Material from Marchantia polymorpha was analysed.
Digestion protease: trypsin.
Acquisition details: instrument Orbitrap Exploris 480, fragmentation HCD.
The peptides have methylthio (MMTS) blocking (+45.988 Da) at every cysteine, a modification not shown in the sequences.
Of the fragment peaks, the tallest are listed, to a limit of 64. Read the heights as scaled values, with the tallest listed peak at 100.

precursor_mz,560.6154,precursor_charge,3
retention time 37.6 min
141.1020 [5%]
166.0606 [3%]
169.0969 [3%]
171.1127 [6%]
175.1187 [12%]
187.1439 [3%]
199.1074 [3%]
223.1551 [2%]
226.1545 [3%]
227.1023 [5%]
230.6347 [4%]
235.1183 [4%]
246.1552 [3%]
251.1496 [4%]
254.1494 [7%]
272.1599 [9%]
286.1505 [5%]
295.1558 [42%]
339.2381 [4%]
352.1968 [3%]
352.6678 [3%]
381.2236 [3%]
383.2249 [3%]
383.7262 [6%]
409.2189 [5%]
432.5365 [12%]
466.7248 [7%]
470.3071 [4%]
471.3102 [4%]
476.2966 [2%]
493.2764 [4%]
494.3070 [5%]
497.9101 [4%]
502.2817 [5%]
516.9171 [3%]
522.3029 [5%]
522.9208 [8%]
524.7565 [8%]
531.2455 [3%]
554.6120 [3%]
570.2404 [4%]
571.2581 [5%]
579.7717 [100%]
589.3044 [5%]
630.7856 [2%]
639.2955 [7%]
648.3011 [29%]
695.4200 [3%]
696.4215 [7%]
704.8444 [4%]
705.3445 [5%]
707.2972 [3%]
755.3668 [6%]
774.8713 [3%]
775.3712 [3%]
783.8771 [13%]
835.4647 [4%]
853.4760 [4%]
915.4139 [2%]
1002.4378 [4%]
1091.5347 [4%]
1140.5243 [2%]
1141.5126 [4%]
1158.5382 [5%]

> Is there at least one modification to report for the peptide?
No reportable modification.

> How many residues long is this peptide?
Number of residues: 14.

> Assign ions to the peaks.
y1	175.1187
y3^2+	230.6347
y4	589.3044
y4^2+	295.1558
y5^2+	352.6678
y7^2+	466.7248
y8^2+	531.2455
y9	1158.5382
y9^2+	579.7717
y10^2+	648.3011
y11^2+	704.8444
y12^2+	755.3668
y13^2+	783.8771
y13^3+	522.9208
b2	171.1127
b3	272.1599
b5	522.3029
b10	1091.5347
y2-H2O	286.1505
y7-NH3	915.4139
y9-H2O	1140.5243
y9-NH3	1141.5126
y9-NH3^2+	571.2581
y10-H2O^2+	639.2955
y13-H2O^2+	774.8713
y13-NH3^2+	775.3712
b3-H2O	254.1494
a5	494.3070
prec-H2O^3+	554.6120
internal PE-CO	199.1074
internal IH-CO	223.1551
internal PE	227.1023
internal HP	235.1183
internal IH	251.1496
internal TIH	352.1968
internal GTIH	409.2189
internal PEVED	570.2404
y11^2+ isotope	705.3445

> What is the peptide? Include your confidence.
LGTIHPEVEDERER
Confidence in the match: 99%